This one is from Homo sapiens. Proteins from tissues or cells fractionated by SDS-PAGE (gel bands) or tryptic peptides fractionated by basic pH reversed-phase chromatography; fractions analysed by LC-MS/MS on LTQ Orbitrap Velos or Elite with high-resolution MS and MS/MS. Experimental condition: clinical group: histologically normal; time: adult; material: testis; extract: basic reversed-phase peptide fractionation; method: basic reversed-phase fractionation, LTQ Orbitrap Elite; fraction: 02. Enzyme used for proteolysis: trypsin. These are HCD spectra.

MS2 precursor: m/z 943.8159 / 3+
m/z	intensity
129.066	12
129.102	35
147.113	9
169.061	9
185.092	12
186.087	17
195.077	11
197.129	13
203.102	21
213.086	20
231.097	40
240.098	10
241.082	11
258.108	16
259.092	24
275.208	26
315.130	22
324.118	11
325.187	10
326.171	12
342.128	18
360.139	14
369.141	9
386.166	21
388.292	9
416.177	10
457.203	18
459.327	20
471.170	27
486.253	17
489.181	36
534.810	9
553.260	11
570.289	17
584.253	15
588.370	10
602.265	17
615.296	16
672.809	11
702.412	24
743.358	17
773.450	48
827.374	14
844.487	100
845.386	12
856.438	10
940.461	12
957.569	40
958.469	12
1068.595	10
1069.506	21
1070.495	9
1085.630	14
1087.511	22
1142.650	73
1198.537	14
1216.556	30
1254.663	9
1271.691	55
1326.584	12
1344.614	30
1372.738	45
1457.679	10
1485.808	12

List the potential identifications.
ETEEIKDLEEQLTEGQIAANEALKK
Conf.: firm

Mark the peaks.
844.487 [y8]; 1142.650 [y11]; 1271.691 [y12]; 773.450 [y7]; 1372.738 [y13]; 231.097 [b2]; 957.569 [y9]; 489.181 [b4]; 129.102 [y1-H2O]; 1216.556 [b10]; 1344.614 [b11]; 471.170 [b4-H2O]; 275.208 [y2]; 259.092 [int EE]; 702.412 [y6]; 315.130 [int EGQ]; 1087.511 [b9]; 203.102 [a2]; 1069.506 [b9-H2O]; 386.166 [int AANE]; 213.086 [b2-H2O]; 459.327 [y4]; 342.128 [b3-H2O]; 186.087 [int GQ]; 486.253 [int EIKD]; 602.265 [b5]; 258.108 [int EQ]; 584.253 [b5-H2O]; 360.139 [b3]; 1085.630 [y10]; 1198.537 [b10-H2O]; 827.374 [b7-H2O]; 845.386 [b7]; 940.461 [b8-H2O]; 958.469 [b8]; 241.082 [int EE-H2O]; 672.809 [b11 2+]; 588.370 [y5]; 416.177 [int TEGQ]; 240.098 [int EQ-H2O]; 1068.595 [y10-NH3]; 534.810 [y10-NH3 2+]; 1070.495 [b9-NH3]; 388.292 [y3]; 1254.663 [y12-NH3]; 147.113 [y1]

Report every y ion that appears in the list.
y1, y2, y3, y4, y5, y6, y7, y8, y9, y10, y11, y12 and y13.

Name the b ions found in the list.
b2, b3, b4, b5, b7, b8, b9, b10 and b11.